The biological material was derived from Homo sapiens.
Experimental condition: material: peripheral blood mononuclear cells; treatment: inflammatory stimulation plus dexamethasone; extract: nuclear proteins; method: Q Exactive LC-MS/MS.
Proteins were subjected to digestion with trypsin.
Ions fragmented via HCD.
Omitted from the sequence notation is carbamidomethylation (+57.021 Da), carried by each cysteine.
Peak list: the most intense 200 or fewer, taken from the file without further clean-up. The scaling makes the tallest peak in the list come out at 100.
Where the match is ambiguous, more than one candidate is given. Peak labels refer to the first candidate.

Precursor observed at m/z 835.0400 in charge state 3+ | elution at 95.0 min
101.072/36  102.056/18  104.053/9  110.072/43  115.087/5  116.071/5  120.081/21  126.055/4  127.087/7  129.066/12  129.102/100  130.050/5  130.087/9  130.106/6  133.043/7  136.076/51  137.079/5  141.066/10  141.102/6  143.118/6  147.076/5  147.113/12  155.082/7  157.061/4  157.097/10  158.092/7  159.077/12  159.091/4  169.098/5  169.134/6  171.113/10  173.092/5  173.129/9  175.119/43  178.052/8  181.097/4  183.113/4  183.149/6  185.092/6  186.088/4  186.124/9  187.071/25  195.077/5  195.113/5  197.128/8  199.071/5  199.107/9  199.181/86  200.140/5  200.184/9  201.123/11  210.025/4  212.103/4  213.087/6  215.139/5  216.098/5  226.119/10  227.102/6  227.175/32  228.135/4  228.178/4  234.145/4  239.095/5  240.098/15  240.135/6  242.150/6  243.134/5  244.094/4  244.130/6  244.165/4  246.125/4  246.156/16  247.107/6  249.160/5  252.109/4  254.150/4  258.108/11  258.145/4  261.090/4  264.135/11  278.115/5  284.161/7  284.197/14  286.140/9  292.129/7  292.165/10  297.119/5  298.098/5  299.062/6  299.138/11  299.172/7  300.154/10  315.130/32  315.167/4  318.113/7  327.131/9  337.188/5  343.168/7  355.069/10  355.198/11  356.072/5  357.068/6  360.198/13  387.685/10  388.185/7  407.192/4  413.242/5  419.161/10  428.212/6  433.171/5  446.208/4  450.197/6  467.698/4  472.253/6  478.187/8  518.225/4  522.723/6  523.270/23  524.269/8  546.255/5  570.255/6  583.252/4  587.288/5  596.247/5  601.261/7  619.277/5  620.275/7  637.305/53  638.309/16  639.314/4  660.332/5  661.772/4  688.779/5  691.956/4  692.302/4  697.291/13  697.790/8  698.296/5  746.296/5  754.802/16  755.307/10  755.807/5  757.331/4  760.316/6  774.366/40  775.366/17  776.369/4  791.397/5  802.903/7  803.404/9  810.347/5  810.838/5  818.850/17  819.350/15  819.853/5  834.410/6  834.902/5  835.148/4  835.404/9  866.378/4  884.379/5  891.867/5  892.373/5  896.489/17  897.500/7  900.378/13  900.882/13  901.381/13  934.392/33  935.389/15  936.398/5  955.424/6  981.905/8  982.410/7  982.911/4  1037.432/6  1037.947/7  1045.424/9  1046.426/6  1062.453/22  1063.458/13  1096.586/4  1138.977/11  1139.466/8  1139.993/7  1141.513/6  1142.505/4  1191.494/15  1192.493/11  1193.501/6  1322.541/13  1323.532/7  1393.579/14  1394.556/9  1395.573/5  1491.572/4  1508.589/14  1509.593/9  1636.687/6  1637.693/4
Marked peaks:
| m/z | ion |
|---|---|
| 101.072 | immonium Q |
| 102.056 | immonium E |
| 104.053 | immonium M |
| 110.072 | immonium H |
| 133.043 | immonium C(cam) |
| 136.076 | immonium Y |
| 137.079 | immonium Y 13C |
| 143.118 | int. LG-CO |
| 158.092 | y1-NH3 |
| 159.077 | int. GE-CO |
| 171.113 | int. LG |
| 175.119 | y1 |
| 186.088 | int. NA |
| 187.071 | int. GE |
| 199.181 | a2 |
| 200.184 | a2 13C |
| 227.175 | b2 |
| 228.178 | b2 13C |
| 240.098 | int. EQ-H2O |
| 244.130 | int. KD |
| 246.156 | y2 |
| 252.109 | int. HN |
| 258.108 | int. EQ |
| 261.090 | int. ME |
| 264.135 | int. QY-CO |
| 278.115 | int. NY |
| 284.197 | b3 |
| 292.129 | int. QY |
| 292.165 | int. YK |
| 297.119 | int. GEQ-H2O |
| 298.098 | int. CH |
| 299.138 | int. YY-CO |
| 300.154 | int. LGE |
| 315.130 | int. GEQ |
| 315.167 | int. KDA |
| 318.113 | int. DAM |
| 327.131 | int. YY |
| 343.168 | y3-NH3 |
| 360.198 | y3 |
| 387.685 | y6++ |
| 388.185 | y6++ 13C |
| 407.192 | int. YKD |
| 413.242 | b4 |
| 428.212 | int. LGEQ |
| 446.208 | int. KDAM |
| 467.698 | y7++ |
| 570.255 | int. YYKD |
| 596.247 | y9++ |
| 620.275 | y5-NH3 |
| 637.305 | y5 |
| 638.309 | y5 13C |
| 639.314 | y5 13C2 |
| 661.772 | y10++ |
| 688.779 | y11-NH3++ |
| 697.291 | y11++ |
| 697.790 | y11++ 13C |
| 698.296 | y11++ 13C2 |
| 746.296 | y12-NH3++ |
| 754.802 | y12++ |
| 755.307 | y12++ 13C |
| 755.807 | y12++ 13C2 |
| 757.331 | y6-NH3 |
| 774.366 | y6 |
| 775.366 | y6 13C |
| 776.369 | y6 13C2 |
| 810.347 | y13-NH3++ |
| 818.850 | y13++ |
| 819.350 | y13++ 13C |
| 819.853 | y13++ 13C2 |
| 891.867 | y14-NH3++ |
| 892.373 | y14-NH3++ 13C |
| 900.378 | y14++ |
| 900.882 | y14++ 13C |
| 901.381 | y14++ 13C2 |
| 934.392 | y7 |
| 935.389 | y7 13C |
| 936.398 | y7 13C2 |
| 981.905 | y15++ |
| 982.410 | y15++ 13C |
| 982.911 | y15++ 13C2 |
| 1037.432 | y16-NH3++ |
| 1045.424 | y8-NH3 |
| 1046.426 | y8-NH3 13C |
| 1062.453 | y8 |
| 1063.458 | y8 13C |
| 1138.977 | y18++ |
| 1191.494 | y9 |
| 1192.493 | y9 13C |
| 1193.501 | y9 13C2 |
| 1322.541 | y10 |
| 1393.579 | y11 |
| 1491.572 | y12-NH3 |
| 1508.589 | y12 |
| 1509.593 | y12 13C |
| 1636.687 | y13 |
| 1637.693 | y13 13C |
Hits:
1) LLGEQYYKDAMEQCHNYNAR (99%)
Chemical formula: C107H159N31O35S2
Precursor mass error: -3.0 ppm
Share of listed intensity explained: 61%
Source protein: Zinc finger protein ubi-d4 (DPF2, Q92785)
Protein positions: 11-30
Species: Homo sapiens
Observed mass: 2502.098 Da
Stretches of unproven order: N16-Y17